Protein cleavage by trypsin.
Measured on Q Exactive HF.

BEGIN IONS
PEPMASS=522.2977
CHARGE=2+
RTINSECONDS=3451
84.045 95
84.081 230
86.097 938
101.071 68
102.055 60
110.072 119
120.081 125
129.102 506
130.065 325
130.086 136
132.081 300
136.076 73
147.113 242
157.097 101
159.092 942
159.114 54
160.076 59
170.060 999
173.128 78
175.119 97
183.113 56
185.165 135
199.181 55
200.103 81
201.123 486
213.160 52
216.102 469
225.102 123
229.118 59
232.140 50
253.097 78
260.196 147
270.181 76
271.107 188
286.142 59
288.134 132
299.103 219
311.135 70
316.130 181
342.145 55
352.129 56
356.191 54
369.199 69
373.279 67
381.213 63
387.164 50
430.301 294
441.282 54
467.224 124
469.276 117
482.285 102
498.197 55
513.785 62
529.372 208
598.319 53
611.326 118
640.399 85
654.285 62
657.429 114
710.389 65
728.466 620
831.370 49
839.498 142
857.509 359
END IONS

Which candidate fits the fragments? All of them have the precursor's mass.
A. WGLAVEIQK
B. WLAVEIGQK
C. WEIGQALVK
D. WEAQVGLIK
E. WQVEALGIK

D (WEAQVGLIK). For the b and y ions, the match counts are 2 for A, 2 for B, 5 for C, 10 for D and 4 for E.

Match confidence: secure
Assigned peaks: imm E-H2O at 84.045, imm K-NH3 at 84.081, imm L/I at 86.097, imm Q at 101.071, imm E at 102.055, y1-H2O at 129.102, y1-NH3 at 130.086, y1 at 147.113, internal VG at 157.097, imm W at 159.092, internal AQ at 200.103, y2 at 260.196, internal VGL at 270.181, a2 at 288.134, b2 at 316.130, internal AQVG at 356.191, y3 at 373.279, b3 at 387.164, y4 at 430.301, b4-NH3 at 498.197, prec-NH3++ at 513.785, y5 at 529.372, y6-NH3 at 640.399, b6-NH3 at 654.285, y6 at 657.429, y7 at 728.466, y8-H2O at 839.498, y8 at 857.509
Further peaks fit a co-eluting peptide: DLGVEIKDKDDFVEIHGR (4+), giving y1 at 175.119, b2 at 229.118, y2 at 232.140, b3 at 286.142, y3 at 369.199, y4 at 482.285, y5 at 611.326, y6 at 710.389